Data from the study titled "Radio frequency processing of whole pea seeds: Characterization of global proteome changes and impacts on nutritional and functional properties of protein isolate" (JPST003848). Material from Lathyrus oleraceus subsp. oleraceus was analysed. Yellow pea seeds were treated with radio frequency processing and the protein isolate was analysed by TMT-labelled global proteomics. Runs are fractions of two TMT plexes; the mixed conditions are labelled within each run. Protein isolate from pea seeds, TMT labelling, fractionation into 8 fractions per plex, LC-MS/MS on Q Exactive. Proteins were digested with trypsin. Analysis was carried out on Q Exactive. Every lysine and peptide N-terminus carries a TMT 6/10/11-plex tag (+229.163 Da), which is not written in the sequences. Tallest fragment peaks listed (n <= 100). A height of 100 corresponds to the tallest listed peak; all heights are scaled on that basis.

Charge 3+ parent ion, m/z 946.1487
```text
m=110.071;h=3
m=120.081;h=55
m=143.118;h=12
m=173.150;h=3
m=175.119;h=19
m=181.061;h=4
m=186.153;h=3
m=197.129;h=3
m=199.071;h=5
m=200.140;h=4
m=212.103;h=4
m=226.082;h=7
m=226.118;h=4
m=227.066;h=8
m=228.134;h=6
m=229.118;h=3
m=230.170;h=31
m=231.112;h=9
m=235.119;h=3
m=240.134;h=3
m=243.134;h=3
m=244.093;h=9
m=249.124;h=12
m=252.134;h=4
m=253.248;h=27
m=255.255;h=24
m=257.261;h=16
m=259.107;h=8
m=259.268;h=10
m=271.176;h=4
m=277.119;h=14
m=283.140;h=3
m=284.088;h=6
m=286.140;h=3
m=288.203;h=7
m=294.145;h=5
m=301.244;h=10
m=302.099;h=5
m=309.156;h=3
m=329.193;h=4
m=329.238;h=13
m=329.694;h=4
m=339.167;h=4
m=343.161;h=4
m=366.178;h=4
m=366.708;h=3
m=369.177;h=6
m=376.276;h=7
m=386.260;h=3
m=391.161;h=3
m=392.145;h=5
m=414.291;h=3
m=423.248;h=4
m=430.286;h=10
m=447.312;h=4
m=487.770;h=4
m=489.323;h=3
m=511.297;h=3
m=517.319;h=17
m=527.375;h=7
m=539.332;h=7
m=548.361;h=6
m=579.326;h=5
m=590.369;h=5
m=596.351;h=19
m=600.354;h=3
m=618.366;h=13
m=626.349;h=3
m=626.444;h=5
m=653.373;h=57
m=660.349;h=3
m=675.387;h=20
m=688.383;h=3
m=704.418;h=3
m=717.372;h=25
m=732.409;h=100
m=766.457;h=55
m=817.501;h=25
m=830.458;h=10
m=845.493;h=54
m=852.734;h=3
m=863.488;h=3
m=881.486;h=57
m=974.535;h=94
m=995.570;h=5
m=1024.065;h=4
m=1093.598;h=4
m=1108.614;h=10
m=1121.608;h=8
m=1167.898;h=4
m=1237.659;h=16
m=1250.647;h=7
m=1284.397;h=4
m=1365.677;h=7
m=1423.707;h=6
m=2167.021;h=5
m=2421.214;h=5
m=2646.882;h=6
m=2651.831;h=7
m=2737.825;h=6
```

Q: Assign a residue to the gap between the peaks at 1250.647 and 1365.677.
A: The distance between the peaks is 115.030, which fits the residue mass of aspartate (D), 115.027.

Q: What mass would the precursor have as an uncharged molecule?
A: Take the m/z, subtract 1.00728, multiply what remains by 3, and you get 2835.424 Da.

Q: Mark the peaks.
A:
y1 +R 175.119
y2 +I 288.203
y6 660.349
y7 +G 717.372
y8 +I 830.458
b1 +V 329.238
b2 +T 430.286
b3 +S 517.319
b4 +T 618.366
b5 +G 675.387
b6 +G 732.409
b7 +I 845.493
b8 +E 974.535
b9 +F 1121.608
b10 +E 1250.647
b11 +D 1365.677
y2-NH3 271.176
y5-CH4SO 539.332
y6-CH4SO 596.351
y7-CH4SO 653.373
y8-CH4SO 766.457
y9-CH4SO 881.486
y11-CH4SO 1108.614
y12-CH4SO 1237.659
b4-H2O 600.354
a1 301.244
a3 489.323
a4 590.369
a6 704.418
a7 817.501
int. NI-CO 200.140
int. GGP 212.103
int. EN-H2O 226.082
int. GPA 226.118
int. NI 228.134
int. ID 229.118
int. IE 243.134
int. EN 244.093
int. EF-CO 249.124
int. EF-H2O 259.107
int. EF 277.119
int. GGPA 283.140
int. EDG-H2O 284.088
int. DGI 286.140
int. EDG 302.099
int. NID 343.161
int. FED 392.145
F immonium 120.081
cleaved tag 230.170

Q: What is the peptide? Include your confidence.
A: VTSTGGIEFEDGIENIDIGGPAM[Oxidation]IR
Match probability: 0.99

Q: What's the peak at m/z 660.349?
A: Ion y6 is the peak at m/z 660.349: the last 6 residues (GPAMIR), charge 1+.

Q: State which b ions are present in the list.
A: b1, b2, b3, b4, b5, b6, b7, b8, b9, b10 and b11.

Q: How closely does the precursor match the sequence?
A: Against the calculated m/z of 946.1461, the error is +2.8 ppm.